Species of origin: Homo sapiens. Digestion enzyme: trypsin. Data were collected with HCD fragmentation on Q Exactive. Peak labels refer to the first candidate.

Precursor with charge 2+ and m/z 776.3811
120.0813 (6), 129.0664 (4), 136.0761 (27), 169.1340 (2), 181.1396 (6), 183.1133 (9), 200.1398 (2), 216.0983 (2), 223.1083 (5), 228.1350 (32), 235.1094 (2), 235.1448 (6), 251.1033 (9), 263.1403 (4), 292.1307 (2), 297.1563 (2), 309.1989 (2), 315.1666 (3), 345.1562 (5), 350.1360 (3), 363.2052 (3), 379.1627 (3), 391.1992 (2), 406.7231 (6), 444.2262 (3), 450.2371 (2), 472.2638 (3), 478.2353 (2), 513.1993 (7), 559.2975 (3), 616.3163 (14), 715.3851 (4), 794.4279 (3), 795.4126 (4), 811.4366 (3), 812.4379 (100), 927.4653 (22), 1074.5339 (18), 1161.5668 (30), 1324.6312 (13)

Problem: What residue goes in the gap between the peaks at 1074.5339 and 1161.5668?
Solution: Gap of 87.0329 observed, consistent with residue mass 87.0320 for serine (S).

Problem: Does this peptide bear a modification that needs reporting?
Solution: Yes, the following: a heavy SILAC label on R14.

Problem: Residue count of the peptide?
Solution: Residues: 14.

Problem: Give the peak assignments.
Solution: 181.1396 y1, 309.1989 y2, 472.2638 y3, 559.2975 y4, 616.3163 y5, 715.3851 y6, 812.4379 y7, 406.7231 y7(2+), 927.4653 y8, 1074.5339 y9, 1161.5668 y10, 1324.6312 y11, 129.0664 b2, 228.1350 b3, 391.1992 b4, 478.2353 b5, 794.4279 y7-H2O, 795.4126 y7-NH3, 200.1398 a3, 363.2052 a4, 450.2371 a5, 223.1083 int YS-CO, 235.1094 int SF, 235.1448 int VY-CO, 251.1033 int YS, 263.1403 int VY, 292.1307 int YQ, 350.1360 int SFD, 379.1627 int SYQ, 513.1993 int YSFD, 120.0813 imm(F), 136.0761 imm(Y)

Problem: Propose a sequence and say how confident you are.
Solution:
1) GAVYSFDPVGSYQR[+6.0201] | confident

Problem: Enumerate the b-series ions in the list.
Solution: b2, b3, b4 and b5.